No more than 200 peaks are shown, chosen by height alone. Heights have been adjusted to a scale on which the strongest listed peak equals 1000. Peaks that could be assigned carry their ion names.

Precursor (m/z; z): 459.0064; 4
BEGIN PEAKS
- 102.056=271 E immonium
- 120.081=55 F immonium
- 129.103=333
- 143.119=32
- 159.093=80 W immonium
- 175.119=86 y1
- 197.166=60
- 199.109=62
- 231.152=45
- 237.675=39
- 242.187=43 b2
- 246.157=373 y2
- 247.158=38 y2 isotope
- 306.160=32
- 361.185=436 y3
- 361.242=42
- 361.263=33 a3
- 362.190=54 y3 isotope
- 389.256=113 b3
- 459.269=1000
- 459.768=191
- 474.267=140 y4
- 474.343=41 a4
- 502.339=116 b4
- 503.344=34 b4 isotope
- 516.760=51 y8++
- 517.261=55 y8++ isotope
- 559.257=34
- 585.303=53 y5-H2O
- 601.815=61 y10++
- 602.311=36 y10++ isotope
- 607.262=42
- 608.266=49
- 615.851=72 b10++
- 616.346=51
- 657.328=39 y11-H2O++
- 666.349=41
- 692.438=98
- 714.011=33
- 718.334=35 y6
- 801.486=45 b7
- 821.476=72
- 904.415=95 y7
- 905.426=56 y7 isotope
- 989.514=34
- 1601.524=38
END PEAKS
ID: KIFIEGLKWDEIDAR (secure)
PTMs: none
Formula: C85H133N21O24
Calculated mass: 1831.9832 Da
Precursor error: +7.2 ppm
Intensity explained: 52%
Cleavages seen: 12 of 14
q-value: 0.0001
From protein: DUF1638 domain-containing protein (SAMN02745219_01781, A0A1M6GPN2)
Protein positions: 116-130
Measured neutral mass: 1831.996 Da
Residues the ladder does not order: K1-I2, G6-L7

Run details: Species sampled: Desulfofundulus sp. TPOSR. Conditions of this sample: strain: TPOSR (DSM 110707); genome: GCF_011393055.1; material: cells; treatment: lactate (20 mM) as electron donor; time: mid-exponential phase. Proteins were cut into peptides with trypsin. How were the spectra acquired? On Orbitrap Exploris 480, using HCD.